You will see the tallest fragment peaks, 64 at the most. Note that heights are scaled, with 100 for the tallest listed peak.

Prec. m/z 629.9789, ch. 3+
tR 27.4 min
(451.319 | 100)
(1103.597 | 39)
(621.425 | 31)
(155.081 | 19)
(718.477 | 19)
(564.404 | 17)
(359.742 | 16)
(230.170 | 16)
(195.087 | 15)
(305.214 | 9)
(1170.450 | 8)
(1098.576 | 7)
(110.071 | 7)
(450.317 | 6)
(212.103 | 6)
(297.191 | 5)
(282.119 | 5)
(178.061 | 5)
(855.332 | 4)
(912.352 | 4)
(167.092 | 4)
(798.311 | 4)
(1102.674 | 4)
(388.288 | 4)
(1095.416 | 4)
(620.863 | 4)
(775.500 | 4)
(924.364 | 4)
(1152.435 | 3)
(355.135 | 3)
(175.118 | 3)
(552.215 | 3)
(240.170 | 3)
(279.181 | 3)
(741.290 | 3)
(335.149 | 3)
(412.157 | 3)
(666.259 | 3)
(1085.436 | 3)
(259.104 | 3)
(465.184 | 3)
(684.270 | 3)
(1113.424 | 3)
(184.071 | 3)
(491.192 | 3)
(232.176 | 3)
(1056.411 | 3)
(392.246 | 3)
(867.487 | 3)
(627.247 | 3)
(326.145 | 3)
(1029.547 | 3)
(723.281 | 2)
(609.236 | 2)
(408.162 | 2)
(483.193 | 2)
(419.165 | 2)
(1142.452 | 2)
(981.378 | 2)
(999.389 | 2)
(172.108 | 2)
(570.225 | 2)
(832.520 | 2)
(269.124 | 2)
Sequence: GHSGGSSGGGGGGSGGGPGIK(+304.21) (prob. 0.99)
Modified residues: a TMTpro tag on K21; Intensity explained: 72%; Bond coverage: 17 of 20; Organism: Mus musculus; Residues the ladder does not order: G1-H2, G4-S6
Fragment annotation: imm(H) (110.07); internal GP (155.08); a2+ (167.09); b2+ (195.09); internal GGP (212.10); internal SGGG (259.10); internal GGGP (269.12); b3+ (282.12); tag ion (305.21); y4++ (359.74); b12-H2O++ (419.17); y1+ (451.32); b6-H2O+ (465.18); b6+ (483.19); b14-H2O++ (491.19); b7-H2O+ (552.22); y2+ (564.40); b7+ (570.23); b8-H2O+ (609.24); y3+ (621.43); b8+ (627.25); b9-H2O+ (666.26); b9+ (684.27); y4+ (718.48); b10-H2O+ (723.28); b10+ (741.29); y5+ (775.50); b11+ (798.31); y6+ (832.52); b12+ (855.33); b13+ (912.35); b14-H2O+ (981.38); b14+ (999.39); b15+ (1056.41); a16+ (1085.44); b16-H2O+ (1095.42); b16+ (1113.42); a17+ (1142.45); b17-H2O+ (1152.44); b17+ (1170.45)

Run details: Material from Mus musculus was analysed. Experimental condition: material: chondrocytes; extract: total protein (unenriched); fraction: 06. Digestion protease: trypsin. The data come from Orbitrap Fusion Lumos.